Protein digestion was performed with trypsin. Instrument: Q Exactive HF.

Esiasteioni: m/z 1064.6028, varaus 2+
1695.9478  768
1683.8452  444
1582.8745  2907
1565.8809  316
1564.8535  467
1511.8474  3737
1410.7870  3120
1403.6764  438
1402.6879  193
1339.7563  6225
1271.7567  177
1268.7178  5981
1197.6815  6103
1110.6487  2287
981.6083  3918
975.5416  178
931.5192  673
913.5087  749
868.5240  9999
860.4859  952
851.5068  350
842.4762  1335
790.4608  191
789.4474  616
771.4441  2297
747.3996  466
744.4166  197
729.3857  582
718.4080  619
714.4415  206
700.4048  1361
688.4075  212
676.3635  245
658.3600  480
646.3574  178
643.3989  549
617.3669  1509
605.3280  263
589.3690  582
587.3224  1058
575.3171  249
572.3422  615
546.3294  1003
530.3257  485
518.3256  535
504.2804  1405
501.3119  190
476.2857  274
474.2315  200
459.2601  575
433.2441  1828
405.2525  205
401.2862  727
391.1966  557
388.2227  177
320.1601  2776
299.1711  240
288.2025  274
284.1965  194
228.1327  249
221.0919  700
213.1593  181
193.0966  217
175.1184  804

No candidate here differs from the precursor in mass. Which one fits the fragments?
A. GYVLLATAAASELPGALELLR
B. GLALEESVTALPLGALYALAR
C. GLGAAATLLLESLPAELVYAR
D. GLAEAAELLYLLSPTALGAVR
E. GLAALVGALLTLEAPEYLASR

A. Ion types: b and y; matched: 23 for A, 1 for B, 3 for C, 1 for D and 1 for E.

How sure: confident, 99%
Marked peaks: 175.1184 y1 | 288.2025 y2 | 401.2862 y3 | 530.3257 y4 | 868.5240 y8 | 981.6083 y9 | 1110.6487 y10 | 1197.6815 y11 | 1268.7178 y12 | 1339.7563 y13 | 1410.7870 y14 | 1511.8474 y15 | 1582.8745 y16 | 1695.9478 y17 | 221.0919 b2 | 320.1601 b3 | 433.2441 b4 | 546.3294 b5 | 617.3669 b6 | 718.4080 b7 | 789.4474 b8 | 860.4859 b9 | 931.5192 b10 | 1564.8535 y16-H2O | 700.4048 b7-H2O | 771.4441 b8-H2O | 842.4762 b9-H2O | 913.5087 b10-H2O | 193.0966 a2 | 589.3690 a6 | 213.1593 int VL